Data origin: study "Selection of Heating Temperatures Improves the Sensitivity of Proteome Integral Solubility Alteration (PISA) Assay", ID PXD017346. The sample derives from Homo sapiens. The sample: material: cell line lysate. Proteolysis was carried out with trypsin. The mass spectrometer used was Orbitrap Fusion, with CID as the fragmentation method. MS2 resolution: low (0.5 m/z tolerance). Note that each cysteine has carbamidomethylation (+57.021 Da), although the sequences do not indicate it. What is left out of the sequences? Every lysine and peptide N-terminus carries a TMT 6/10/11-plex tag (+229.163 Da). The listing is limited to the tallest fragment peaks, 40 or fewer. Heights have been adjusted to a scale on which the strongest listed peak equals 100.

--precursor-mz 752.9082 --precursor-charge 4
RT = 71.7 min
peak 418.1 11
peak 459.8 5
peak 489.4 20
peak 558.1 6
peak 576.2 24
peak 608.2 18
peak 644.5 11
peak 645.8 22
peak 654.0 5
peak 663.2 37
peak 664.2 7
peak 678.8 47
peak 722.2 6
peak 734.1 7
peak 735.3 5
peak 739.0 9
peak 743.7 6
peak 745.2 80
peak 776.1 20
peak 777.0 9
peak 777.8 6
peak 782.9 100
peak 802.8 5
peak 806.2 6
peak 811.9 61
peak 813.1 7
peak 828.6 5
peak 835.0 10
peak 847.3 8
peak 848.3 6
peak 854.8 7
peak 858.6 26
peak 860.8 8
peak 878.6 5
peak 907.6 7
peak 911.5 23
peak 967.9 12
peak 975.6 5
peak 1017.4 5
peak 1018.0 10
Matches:
- DESKPPFSYAQLIVQAISSAQDR (confidence 99%)
Calculated monoisotopic mass: 3007.6020 Da
Mass error: +0.5 ppm
Intensity explained: 22%
Cleavages seen: 9 of 22
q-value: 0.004
Protein match: Forkhead box protein K1 (FOXK1, P85037)
Species: Homo sapiens
Observed mass: 3007.604 Da
Labelled peaks:
peak 418.1 11 y3
peak 459.8 5 b4 2+
peak 489.4 20 n/a
peak 558.1 6 y5-H2O
peak 576.2 24 y5
peak 608.2 18 n/a
peak 644.5 11 n/a
peak 645.8 22 n/a
peak 654.0 5 n/a
peak 663.2 37 y6
peak 664.2 7 y6 isotope
peak 678.8 47 n/a
peak 722.2 6 n/a
peak 734.1 7 n/a
peak 735.3 5 n/a
peak 739.0 9 n/a
peak 743.7 6 n/a
peak 745.2 80 n/a
peak 776.1 20 n/a
peak 777.0 9 n/a
peak 777.8 6 n/a
peak 782.9 100 n/a
peak 802.8 5 n/a
peak 806.2 6 n/a
peak 811.9 61 n/a
peak 813.1 7 n/a
peak 828.6 5 n/a
peak 835.0 10 n/a
peak 847.3 8 y8
peak 848.3 6 n/a
peak 854.8 7 b11 2+
peak 858.6 26 n/a
peak 860.8 8 n/a
peak 878.6 5 n/a
peak 907.6 7 n/a
peak 911.5 23 b12 2+
peak 967.9 12 b13 2+
peak 975.6 5 n/a
peak 1017.4 5 n/a
peak 1018.0 10 b14 2+